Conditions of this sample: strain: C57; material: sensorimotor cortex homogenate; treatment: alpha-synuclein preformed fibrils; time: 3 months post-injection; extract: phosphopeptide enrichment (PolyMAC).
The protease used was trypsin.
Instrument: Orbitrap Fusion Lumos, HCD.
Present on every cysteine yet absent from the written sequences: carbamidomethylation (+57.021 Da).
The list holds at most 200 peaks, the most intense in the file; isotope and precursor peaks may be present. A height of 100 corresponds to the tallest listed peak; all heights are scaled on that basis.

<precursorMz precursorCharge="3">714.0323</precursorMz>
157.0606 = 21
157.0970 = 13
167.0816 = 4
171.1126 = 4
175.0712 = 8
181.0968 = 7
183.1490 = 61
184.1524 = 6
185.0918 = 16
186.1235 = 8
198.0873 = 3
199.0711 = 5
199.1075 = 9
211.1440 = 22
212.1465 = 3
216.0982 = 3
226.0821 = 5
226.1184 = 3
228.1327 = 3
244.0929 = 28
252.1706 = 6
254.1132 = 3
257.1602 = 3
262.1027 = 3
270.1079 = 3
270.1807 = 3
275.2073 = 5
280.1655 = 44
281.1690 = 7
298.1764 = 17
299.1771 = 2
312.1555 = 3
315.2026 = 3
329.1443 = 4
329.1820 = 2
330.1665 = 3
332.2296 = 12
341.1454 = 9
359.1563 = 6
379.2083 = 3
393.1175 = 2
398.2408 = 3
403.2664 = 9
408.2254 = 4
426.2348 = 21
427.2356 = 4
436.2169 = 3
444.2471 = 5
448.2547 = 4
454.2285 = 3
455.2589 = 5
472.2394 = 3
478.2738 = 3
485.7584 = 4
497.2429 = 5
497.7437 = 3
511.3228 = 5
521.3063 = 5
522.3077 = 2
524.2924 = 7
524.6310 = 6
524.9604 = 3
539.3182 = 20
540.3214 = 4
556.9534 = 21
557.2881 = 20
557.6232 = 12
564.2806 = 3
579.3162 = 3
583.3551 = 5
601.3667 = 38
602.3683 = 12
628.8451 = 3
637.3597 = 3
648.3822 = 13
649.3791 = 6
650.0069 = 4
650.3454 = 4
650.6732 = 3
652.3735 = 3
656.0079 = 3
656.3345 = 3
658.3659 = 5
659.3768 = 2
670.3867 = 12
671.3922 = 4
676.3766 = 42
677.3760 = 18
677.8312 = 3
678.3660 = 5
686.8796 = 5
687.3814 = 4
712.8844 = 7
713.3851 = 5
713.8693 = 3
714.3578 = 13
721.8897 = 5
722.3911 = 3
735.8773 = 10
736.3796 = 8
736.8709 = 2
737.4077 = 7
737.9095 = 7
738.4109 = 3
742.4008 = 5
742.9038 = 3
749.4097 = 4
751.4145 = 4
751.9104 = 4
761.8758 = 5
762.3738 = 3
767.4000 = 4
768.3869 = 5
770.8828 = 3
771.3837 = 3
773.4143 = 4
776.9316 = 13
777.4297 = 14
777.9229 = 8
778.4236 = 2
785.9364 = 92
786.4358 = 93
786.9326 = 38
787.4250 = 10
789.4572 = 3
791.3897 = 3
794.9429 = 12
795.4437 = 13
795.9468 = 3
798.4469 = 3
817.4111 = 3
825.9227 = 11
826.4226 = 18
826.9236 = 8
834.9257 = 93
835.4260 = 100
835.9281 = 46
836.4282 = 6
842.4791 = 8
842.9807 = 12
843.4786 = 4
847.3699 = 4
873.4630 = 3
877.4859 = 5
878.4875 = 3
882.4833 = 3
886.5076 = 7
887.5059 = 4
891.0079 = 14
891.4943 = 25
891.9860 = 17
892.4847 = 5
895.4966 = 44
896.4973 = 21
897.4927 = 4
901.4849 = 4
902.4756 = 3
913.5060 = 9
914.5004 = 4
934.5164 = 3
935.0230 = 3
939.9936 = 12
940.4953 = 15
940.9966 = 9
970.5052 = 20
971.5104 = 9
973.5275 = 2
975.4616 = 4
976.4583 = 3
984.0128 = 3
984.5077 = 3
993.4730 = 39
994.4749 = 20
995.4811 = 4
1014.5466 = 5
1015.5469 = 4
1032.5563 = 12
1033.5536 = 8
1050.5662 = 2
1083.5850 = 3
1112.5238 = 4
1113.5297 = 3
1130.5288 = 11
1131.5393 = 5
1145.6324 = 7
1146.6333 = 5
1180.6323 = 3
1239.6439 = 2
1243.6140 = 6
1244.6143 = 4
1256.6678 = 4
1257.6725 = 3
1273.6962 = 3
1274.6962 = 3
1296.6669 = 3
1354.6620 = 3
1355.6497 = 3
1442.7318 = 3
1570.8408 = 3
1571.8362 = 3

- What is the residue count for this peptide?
  The peptide is 20 residues long.

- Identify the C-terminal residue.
  K, lysine.

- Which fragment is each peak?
  m/z 157.0606: b2-H2O+
m/z 157.0970: int. SP-CO
m/z 167.0816: int. SP-H2O
m/z 171.1126: int. PT-CO
m/z 175.0712: b2+
m/z 181.0968: int. PT-H2O
m/z 183.1490: int. PL-CO
m/z 184.1524: int. PL-CO isotope
m/z 185.0918: int. SP
m/z 186.1235: int. GK
m/z 199.1075: int. PT
m/z 211.1440: int. PL
m/z 212.1465: int. PL isotope
m/z 226.1184: int. PQ
m/z 228.1327: int. VQ
m/z 244.0929: b3-H2O+
m/z 257.1602: int. AGK
m/z 262.1027: b3+
m/z 275.2073: y2+
m/z 280.1655: int. SPL-H2O
m/z 281.1690: int. SPL-H2O isotope
m/z 298.1764: int. SPL
m/z 299.1771: int. SPL isotope
m/z 315.2026: y3-NH3+
m/z 329.1820: int. TVQ
m/z 332.2296: y3+
m/z 341.1454: b4-H2O+
m/z 359.1563: b4+
m/z 379.2083: int. QLH
m/z 393.1175: int. PQS(ph)
m/z 403.2664: y4+
m/z 426.2348: int. PTVQ
m/z 427.2356: int. PTVQ isotope
m/z 444.2471: a5+
m/z 448.2547: y9-H3PO4++
m/z 454.2285: b5-H2O+
m/z 455.2589: int. PTAGK
m/z 472.2394: b5+
m/z 478.2738: int. VQLH
m/z 497.2429: y9++
m/z 497.7437: y9++ isotope
m/z 539.3182: int. PTVQL
m/z 540.3214: int. PTVQL isotope
m/z 583.3551: y6-H2O+
m/z 601.3667: y6+
m/z 602.3683: y6+ isotope
m/z 637.3597: y12-H3PO4++
m/z 656.0079: y18+++
m/z 670.3867: y7-H3PO4+
m/z 671.3922: y7-H3PO4+ isotope
m/z 676.3766: int. PTVQLH
m/z 677.3760: int. PTVQLH isotope
m/z 677.8312: y12-NH3++
m/z 735.8773: y13++
m/z 736.3796: y13++ isotope
m/z 737.4077: y14-H3PO4++
m/z 737.9095: y14-H3PO4++ isotope
m/z 738.4109: y14-H3PO4++ 2nd isotope
m/z 785.9364: y15-H3PO4++
m/z 786.4358: y15-H3PO4++ isotope
m/z 786.9326: y15-H3PO4++ 2nd isotope
m/z 798.4469: y8-H3PO4+
m/z 825.9227: y15-H2O++
m/z 826.4226: y15-H2O++ isotope
m/z 826.9236: y15-H2O++ 2nd isotope
m/z 834.9257: y15++
m/z 835.4260: y15++ isotope
m/z 835.9281: y15++ 2nd isotope
m/z 836.4282: y15++ 3rd isotope
m/z 842.4791: y16-H3PO4++
m/z 842.9807: y16-H3PO4++ isotope
m/z 843.4786: y16-H3PO4++ 2nd isotope
m/z 891.0079: y17-H3PO4++
m/z 895.4966: y9-H3PO4+
m/z 896.4973: y9-H3PO4+ isotope
m/z 897.4927: y9-H3PO4+ 2nd isotope
m/z 934.5164: y18-H3PO4++
m/z 935.0230: y18-H3PO4++ isotope
m/z 939.9936: y17++
m/z 940.4953: y17++ isotope
m/z 940.9966: y17++ 2nd isotope
m/z 975.4616: y9-H2O+
m/z 976.4583: y9-H2O+ isotope
m/z 993.4730: y9+
m/z 994.4749: y9+ isotope
m/z 995.4811: y9+ 2nd isotope
m/z 1032.5563: y10-H3PO4+
m/z 1033.5536: y10-H3PO4+ isotope
m/z 1112.5238: y10-H2O+
m/z 1113.5297: y10-H2O+ isotope
m/z 1130.5288: y10+
m/z 1131.5393: y10+ isotope
m/z 1145.6324: y11-H3PO4+
m/z 1146.6333: y11-H3PO4+ isotope
m/z 1243.6140: y11+
m/z 1244.6143: y11+ isotope
m/z 1273.6962: y12-H3PO4+
m/z 1274.6962: y12-H3PO4+ isotope
m/z 1354.6620: y12-NH3+

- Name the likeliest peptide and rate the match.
  SSSPLPTVQLHPQS(ph)PTAGKK - confident